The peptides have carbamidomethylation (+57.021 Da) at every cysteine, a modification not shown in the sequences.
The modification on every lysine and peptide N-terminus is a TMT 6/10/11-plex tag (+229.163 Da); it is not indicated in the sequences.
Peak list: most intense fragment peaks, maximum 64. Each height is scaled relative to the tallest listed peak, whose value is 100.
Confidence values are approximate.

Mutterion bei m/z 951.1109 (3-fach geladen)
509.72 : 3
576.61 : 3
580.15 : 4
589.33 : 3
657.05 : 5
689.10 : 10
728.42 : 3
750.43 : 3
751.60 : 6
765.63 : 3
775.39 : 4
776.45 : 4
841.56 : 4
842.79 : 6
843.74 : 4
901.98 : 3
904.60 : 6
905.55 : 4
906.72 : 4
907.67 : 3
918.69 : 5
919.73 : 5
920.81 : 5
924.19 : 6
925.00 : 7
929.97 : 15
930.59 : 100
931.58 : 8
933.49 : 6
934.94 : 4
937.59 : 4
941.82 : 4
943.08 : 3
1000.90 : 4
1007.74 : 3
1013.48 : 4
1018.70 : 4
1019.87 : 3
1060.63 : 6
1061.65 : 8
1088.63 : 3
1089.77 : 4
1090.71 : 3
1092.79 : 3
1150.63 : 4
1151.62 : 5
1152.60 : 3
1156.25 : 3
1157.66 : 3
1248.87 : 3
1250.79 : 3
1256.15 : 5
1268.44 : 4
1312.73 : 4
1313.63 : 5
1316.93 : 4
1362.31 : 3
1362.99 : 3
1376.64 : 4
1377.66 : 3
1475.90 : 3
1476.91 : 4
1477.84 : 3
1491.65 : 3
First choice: IVFADEIACINPEHCM(+15.99)QVCGSR - 90%
Modifications: oxidation on M16 | Formula: C116[13C]4H192N33[15N]O38S4 | Error: -0.5 ppm | Share of listed intensity explained: 12% | Bond coverage: 6 of 21 | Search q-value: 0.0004 | Organism: Mus musculus | Order not shown by the fragments: I1-F3, A4-D5, I7-A8, C9-N11, P12-H14, C15-R22
Annotated peaks:
1013.48: y8
1376.64: y11
689.10: y11^2+
589.33: b3
775.39: b5
904.60: b6
1088.63: b8
1475.90: b11
905.55: b6 iso1
1377.66: y11 iso1

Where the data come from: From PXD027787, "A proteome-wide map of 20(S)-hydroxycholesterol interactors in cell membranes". The sample comes from Mus musculus. Sample details: strain: NIH3T3; material: cell lysate; extract: biotinylated 20(S)-hydroxycholesterol probe pulldown; method: TMT10plex labelling, real-time search. The proteins had been digested by trypsin. Fragmentation used: CID. MS2 resolution: low (0.5 m/z tolerance).